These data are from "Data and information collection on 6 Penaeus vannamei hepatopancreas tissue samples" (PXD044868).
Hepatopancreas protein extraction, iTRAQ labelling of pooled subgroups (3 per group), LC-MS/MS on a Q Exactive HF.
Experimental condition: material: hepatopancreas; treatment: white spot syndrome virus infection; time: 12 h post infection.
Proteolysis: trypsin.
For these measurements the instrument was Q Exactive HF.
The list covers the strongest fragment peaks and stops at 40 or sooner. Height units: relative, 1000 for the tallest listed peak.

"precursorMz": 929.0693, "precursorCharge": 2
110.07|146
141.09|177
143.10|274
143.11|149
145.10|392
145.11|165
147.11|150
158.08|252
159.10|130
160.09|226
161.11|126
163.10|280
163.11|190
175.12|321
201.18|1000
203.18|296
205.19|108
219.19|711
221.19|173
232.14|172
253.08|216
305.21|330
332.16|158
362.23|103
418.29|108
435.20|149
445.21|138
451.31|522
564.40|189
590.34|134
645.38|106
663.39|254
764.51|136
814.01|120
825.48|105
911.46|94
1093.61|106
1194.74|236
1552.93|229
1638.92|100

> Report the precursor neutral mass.
1856.124 Da, i.e. (m/z − 1.00728) × 2.

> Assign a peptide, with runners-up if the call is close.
{"TEK[iTRAQ8plex]PYAVSIIK[iTRAQ8plex]": "confident"}

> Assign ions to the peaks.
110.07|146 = ?
141.09|177 = ?
143.10|274 = ?
143.11|149 = ?
145.10|392 = ?
145.11|165 = ?
147.11|150 = ?
158.08|252 = ?
159.10|130 = ?
160.09|226 = ?
161.11|126 = ?
163.10|280 = ?
163.11|190 = ?
175.12|321 = ?
201.18|1000 = ?
203.18|296 = ?
205.19|108 = ?
219.19|711 = ?
221.19|173 = ?
232.14|172 = ?
253.08|216 = ?
305.21|330 = cleaved tag
332.16|158 = ?
362.23|103 = ?
418.29|108 = ?
435.20|149 = ?
445.21|138 = ?
451.31|522 = y(1)
564.40|189 = y(2)
590.34|134 = ?
645.38|106 = b(3)-H2O
663.39|254 = b(3)
764.51|136 = y(4)
814.01|120 = y(9)++
825.48|105 = ?
911.46|94 = ?
1093.61|106 = b(7)
1194.74|236 = y(8)
1552.93|229 = ?
1638.92|100 = ?

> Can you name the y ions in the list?
y1, y2, y4, y8 and y9.

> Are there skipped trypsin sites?
No.

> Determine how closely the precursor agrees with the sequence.
The error is +0.4 ppm relative to the theoretical m/z of 929.0689.

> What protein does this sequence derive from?
Hemolymph clottable protein (C7M84_016267, A0A423SNP0), residues 1425 to 1435; the same sequence is also encoded elsewhere (other genes: 2).